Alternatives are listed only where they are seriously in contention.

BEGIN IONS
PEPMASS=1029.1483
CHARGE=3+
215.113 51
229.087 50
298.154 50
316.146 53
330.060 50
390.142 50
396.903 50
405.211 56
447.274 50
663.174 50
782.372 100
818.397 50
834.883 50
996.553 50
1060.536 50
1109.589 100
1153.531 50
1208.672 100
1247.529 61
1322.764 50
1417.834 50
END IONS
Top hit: LDDWDGDSDIDC[+57.0215]EINGGVLTITFENGSK
Confidence: 60%
Peak identities:
316.146  a3
405.211  y4
782.372  y7
1109.589  y10
1208.672  y11

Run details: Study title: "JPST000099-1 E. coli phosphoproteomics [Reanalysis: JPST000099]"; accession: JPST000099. The sample was obtained from Escherichia coli. Sample conditions: extract: phosphopeptide enrichment. The peptides result from digestion with trypsin. Source instrument: TripleTOF 5600.